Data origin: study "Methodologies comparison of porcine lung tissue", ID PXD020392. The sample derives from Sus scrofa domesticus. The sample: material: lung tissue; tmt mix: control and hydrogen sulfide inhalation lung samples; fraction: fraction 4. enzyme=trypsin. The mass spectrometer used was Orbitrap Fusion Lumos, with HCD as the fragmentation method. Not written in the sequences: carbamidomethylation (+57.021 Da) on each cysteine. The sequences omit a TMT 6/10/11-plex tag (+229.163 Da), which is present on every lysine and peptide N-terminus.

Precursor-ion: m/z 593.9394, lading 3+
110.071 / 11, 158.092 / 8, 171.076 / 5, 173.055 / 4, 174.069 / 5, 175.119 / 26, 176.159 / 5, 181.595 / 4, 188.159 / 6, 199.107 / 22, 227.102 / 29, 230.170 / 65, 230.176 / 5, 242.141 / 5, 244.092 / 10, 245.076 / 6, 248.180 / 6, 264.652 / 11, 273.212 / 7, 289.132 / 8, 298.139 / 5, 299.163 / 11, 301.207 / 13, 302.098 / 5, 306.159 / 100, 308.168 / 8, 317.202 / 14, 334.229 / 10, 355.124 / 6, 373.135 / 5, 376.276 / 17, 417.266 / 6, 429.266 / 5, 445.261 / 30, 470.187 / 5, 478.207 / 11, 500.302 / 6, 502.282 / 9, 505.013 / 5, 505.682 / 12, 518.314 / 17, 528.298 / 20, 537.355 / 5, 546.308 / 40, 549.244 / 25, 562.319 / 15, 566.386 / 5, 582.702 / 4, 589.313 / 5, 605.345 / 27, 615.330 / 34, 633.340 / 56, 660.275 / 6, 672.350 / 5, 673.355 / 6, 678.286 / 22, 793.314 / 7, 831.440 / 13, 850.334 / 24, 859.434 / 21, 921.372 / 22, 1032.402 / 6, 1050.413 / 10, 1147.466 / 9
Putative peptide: SQTSPEAGDEAGDMR (confident)
Formula: C67[13C]4H115N20[15N]O30S
Mass error: +1.1 ppm
Intensity explained: 77%
Order not shown by the fragments: G12-D13
Fragment assignments: 158.09 (y1-NH3+), 173.06 (int GD), 175.12 (y1+), 199.11 (int PE-CO), 227.10 (int PE), 230.17 (tag ion), 244.09 (int AGD), 245.08 (int DE), 289.13 (y2-NH3+), 298.14 (int PEA), 302.10 (int GDE), 306.16 (y2+), 317.20 (b1+), 373.14 (int EAGD), 417.27 (a2+), 445.26 (b2+), 470.19 (int PEAGD), 478.21 (y4+), 518.31 (a3+), 528.30 (b3-H2O+), 546.31 (b3+), 549.24 (y5+), 605.35 (a4+), 615.33 (b4-H2O+), 633.34 (b4+), 660.28 (y6-H2O+), 678.29 (y6+), 793.31 (y7+), 831.44 (a6+), 850.33 (y8+), 859.43 (b6+), 921.37 (y9+), 1032.40 (y10-H2O+), 1050.41 (y10+), 1147.47 (y11+)